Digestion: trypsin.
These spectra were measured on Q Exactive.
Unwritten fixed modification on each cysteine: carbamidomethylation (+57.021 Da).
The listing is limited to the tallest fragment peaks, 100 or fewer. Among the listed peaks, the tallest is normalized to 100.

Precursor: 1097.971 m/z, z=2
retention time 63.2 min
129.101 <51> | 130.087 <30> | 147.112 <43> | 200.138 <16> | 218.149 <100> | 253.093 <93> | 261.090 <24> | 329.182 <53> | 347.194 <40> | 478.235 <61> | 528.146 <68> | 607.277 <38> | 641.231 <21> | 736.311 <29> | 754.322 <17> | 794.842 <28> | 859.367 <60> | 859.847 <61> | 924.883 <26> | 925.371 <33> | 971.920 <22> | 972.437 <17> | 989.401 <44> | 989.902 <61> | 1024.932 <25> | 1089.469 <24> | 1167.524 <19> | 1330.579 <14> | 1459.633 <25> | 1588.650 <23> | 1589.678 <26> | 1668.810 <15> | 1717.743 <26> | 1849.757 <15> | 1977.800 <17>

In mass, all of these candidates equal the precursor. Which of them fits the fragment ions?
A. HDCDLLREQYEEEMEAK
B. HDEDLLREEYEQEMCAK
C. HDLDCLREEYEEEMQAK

A, namely HDCDLLREQYEEEMEAK. Matching b and y ions: 22 for A, 7 for B and 13 for C.

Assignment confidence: secure
Marked peaks:
y(1)-H2O 129.101
y(1)-NH3 130.087
y(1) 147.112
y(2)-H2O 200.138
y(2) 218.149
b(2) 253.093
internal-EM 261.090
y(3)-H2O 329.182
y(3) 347.194
y(4) 478.235
b(4) 528.146
y(5) 607.277
b(5) 641.231
y(6) 736.311
b(6) 754.322
b(12) 2+ 794.842
b(13) 2+ 859.367
b(14) 2+ 924.883
y(15) 2+ 971.920
b(15) 2+ 989.401
b(15) 2+ 13C 989.902
b(16) 2+ 1024.932
precursor-NH3 2+ 1089.469
b(9) 1167.524
b(10) 1330.579
b(11) 1459.633
b(12) 1588.650
b(13) 1717.743
b(15) 1977.800